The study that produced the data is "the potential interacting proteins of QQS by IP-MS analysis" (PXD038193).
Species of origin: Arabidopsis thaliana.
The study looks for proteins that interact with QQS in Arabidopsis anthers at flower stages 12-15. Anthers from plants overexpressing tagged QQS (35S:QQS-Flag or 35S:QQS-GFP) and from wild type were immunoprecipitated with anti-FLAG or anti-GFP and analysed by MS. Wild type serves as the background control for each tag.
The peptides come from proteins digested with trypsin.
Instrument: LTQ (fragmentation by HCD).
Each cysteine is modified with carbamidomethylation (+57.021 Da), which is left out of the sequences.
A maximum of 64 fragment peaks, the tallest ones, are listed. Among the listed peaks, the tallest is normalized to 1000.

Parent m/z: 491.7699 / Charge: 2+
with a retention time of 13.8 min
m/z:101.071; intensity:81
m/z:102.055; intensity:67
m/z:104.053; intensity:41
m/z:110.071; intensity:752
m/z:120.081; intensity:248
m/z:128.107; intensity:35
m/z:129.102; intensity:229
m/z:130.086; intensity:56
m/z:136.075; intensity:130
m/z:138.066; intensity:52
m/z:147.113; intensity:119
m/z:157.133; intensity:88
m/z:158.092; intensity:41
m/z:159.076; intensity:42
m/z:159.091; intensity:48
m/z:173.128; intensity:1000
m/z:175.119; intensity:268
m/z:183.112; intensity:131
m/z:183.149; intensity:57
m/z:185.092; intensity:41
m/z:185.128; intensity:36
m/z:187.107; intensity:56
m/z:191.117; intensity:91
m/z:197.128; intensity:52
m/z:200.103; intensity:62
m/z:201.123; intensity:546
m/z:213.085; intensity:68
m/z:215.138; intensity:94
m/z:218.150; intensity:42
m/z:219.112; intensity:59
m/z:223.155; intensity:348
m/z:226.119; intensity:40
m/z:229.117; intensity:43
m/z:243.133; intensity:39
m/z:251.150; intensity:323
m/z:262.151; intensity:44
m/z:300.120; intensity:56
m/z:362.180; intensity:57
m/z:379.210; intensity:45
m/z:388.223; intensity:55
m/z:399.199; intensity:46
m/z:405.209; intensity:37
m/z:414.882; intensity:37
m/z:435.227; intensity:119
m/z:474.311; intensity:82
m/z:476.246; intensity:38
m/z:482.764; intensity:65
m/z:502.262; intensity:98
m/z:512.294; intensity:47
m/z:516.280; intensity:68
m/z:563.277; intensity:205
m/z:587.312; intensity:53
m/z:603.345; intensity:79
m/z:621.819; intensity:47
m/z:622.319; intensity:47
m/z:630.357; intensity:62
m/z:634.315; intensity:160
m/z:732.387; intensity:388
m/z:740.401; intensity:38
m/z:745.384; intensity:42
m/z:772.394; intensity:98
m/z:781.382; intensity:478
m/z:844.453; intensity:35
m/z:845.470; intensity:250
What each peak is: y1 +R at 175.119, y2 +S at 262.151, y5 +ELV at 603.345, y6 +E at 732.387, y7 +L at 845.470, b2 +HL at 251.150, b5 +EEL at 622.319, y1-NH3 at 158.092, b3-H2O at 362.180, a2 at 223.155, p-H2O^2+ at 482.764, immonium E at 102.055, immonium H at 110.071
Candidate sequences:
1. HLEELVSR	99%
Elemental formula: C42H71N13O14; Matched intensity: 33%; Neutral mass: 981.525 Da; Residues whose order the peaks leave open: E4-L5
Another precursor seems to contribute: TVFASATER, charge 2, m/z 491.25; its peaks: b2 at 201.123, y3 at 405.209, y4 at 476.246, y5 at 563.277, y6 at 634.315, y7 at 781.382